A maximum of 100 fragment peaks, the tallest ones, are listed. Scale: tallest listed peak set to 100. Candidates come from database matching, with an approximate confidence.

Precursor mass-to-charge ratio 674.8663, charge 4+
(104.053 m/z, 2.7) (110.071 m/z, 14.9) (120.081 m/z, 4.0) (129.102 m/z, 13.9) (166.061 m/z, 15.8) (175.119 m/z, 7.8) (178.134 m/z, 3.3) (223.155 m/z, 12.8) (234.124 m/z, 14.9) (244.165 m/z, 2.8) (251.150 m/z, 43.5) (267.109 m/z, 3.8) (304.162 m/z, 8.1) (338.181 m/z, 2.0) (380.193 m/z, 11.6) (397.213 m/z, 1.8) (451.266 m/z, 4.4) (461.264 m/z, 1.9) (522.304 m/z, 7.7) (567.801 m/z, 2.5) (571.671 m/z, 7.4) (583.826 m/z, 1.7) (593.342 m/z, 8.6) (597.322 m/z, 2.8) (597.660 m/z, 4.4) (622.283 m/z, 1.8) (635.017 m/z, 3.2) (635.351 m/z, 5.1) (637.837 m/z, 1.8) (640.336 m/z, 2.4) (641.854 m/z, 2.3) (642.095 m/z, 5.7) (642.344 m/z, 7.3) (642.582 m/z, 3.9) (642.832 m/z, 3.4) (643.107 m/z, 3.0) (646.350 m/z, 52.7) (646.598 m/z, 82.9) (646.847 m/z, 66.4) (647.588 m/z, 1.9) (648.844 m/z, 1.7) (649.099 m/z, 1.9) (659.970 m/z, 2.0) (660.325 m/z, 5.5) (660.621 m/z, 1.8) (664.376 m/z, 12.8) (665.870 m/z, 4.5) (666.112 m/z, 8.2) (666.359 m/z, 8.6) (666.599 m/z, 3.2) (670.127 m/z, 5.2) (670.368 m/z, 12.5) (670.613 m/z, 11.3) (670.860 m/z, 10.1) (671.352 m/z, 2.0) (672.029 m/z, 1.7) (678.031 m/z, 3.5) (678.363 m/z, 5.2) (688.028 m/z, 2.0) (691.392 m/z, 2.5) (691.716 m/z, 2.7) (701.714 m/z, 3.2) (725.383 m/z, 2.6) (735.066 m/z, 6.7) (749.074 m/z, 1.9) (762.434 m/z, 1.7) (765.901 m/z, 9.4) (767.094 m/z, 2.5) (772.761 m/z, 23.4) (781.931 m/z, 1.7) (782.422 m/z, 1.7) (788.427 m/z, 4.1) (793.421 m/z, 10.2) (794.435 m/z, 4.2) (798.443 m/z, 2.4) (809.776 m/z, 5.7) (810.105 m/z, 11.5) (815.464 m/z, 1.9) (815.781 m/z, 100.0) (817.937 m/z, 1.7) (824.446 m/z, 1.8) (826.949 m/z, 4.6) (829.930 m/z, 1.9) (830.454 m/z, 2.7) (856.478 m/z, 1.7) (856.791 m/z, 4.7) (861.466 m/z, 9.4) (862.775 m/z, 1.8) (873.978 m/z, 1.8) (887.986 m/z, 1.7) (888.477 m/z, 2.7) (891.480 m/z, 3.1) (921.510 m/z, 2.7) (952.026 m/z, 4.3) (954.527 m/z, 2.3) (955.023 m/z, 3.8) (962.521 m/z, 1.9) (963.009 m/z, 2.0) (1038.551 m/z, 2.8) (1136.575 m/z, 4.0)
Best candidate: KPAKDQEQLKPALDAFQKQIDER
Confidence: very likely
Calculated monoisotopic mass: 2695.4293 Da
Matched intensity: 13%
Bond coverage: 10 of 22
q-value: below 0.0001
Species: Akkermansia muciniphila
Order not shown by the fragments: A3-K4, D5-L9, P11-D14, A15-Q17, Q19-D21
Ion assignments:
120.081 imm. F
175.119 y1
304.162 y2
522.304 b5-H2O
567.801 y9^2+
583.826 b10^2+
660.325 y5
670.368 prec-H2O^4+
670.613 prec-NH3^4+
670.860 prec-NH3^4+ 13C
765.901 y13^2+
781.931 b14^2+
788.427 y6
798.443 b21^3+
824.446 y21^3+
856.791 y22^3+
955.023 b17^2+
1038.551 b9
1136.575 y19^2+

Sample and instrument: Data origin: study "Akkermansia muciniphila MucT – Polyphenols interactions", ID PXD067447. Sampled organism(s): Akkermansia muciniphila ATCC BAA-835. Experimental condition: strain: MucT (ATCC BAA-835); material: cells; medium: basal medium; treatment: vehicle control; time: 21 h. Proteins were subjected to digestion with trypsin. Fragmentation: HCD; instrument: Orbitrap Exploris 480.